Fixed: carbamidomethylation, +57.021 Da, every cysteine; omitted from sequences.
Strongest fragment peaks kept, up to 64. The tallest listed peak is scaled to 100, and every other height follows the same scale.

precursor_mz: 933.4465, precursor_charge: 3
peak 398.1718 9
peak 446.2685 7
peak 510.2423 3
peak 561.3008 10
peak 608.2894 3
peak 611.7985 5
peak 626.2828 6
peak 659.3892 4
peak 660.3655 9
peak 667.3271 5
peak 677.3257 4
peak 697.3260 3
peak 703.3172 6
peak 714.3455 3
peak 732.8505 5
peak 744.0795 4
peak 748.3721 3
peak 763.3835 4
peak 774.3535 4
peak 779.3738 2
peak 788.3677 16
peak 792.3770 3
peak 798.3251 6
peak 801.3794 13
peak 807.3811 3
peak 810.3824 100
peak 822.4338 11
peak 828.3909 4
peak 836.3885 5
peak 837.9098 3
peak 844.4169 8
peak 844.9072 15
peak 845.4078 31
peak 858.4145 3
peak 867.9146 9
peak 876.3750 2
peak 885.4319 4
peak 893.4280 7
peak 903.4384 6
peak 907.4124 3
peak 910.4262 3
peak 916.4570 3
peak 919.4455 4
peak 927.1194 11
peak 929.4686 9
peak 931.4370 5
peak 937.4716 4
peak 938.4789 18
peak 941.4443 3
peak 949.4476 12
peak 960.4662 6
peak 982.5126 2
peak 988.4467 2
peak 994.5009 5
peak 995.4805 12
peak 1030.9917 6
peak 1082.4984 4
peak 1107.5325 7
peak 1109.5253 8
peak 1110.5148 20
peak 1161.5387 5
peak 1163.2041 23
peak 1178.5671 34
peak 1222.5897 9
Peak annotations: 446.2685 is y4, 561.3008 is y5 +D, 660.3655 is y6 +V, 995.4805 is y9 +GDY, 1110.5148 is y10 +D, 703.3172 is b6, 903.4384 is b8 +SI, 960.4662 is b9 +G, 1107.5325 is b10 +F, 1178.5671 is b11 +A, 788.3677 is b15++, 844.9072 is b16++ +L, 988.4467 is b19++ +DGD, 667.3271 is y12-H2O++, 885.4319 is b8-H2O, 779.3738 is b15-H2O++, 836.3885 is b16-NH3++, 893.4280 is b17-H2O++, 626.2828 is internal-PGDQLD, 845.4078 is b16++ isotope
First choice: FDGFVHSIGFAPGDQLDGDYVDAVTR
How sure: 0.50
Not ruled out: FDGFVHSIGFAPGDQLDGDYVNAVTR picked at isotope +1 (0.40)
The evidence is split between these peptides.

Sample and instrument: The proteins were cleaved with trypsin.